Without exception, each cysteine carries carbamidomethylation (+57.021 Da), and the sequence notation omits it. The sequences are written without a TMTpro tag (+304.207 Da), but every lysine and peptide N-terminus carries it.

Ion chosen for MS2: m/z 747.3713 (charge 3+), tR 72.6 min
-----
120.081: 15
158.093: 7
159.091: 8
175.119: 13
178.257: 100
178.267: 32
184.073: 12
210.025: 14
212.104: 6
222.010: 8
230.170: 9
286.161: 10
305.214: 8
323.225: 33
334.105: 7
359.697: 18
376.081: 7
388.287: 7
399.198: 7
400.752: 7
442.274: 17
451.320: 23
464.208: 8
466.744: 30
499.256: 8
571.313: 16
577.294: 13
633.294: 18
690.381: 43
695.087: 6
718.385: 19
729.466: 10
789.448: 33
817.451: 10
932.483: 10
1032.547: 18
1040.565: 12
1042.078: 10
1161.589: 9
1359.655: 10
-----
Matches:
#1 HEFVDM[Oxidation]EGWVLLSSDR [99%]
Theoretical neutral mass: 2239.0904 Da; Bonds covered: 13 of 15; Protein match: Laminin subunit alpha-5 (Lama5, Q61001); Residues: 1650-1665; Species: Mus musculus; Stretches of unproven order: S13-D15
Marked peaks:
| m/z | ion |
|---|---|
| 175.119 | y(1) +R |
| 464.208 | y(4) +SSD |
| 577.294 | y(5) +L |
| 690.381 | y(6) +L |
| 789.448 | y(7) +V |
| 1032.547 | y(9) +GW |
| 1161.589 | y(10) +E |
| 442.274 | b(1) +H |
| 571.313 | b(2) +E |
| 286.161 | b(2)++ |
| 718.385 | b(3) +F |
| 359.697 | b(3)++ |
| 817.451 | b(4) +V |
| 932.483 | b(5) +D |
| 466.744 | b(5)++ |
| 633.294 | b(8)++ +M[Oxidation]EG |
| 158.093 | y(1)-NH3 |
| 1359.655 | y(12)-CH4SO |
| 334.105 | int M[Oxidation]EG |
| 120.081 | Imm-F |
| 159.091 | Imm-W |
| 305.214 | whole tag |

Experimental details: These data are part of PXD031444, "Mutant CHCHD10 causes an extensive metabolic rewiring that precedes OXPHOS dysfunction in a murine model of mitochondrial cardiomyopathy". Species sampled: Mus musculus. Experimental condition: material: heart. Proteins were cut into peptides with trypsin. The peptide ions were fragmented by HCD; the mass spectrometer was Orbitrap Fusion Lumos.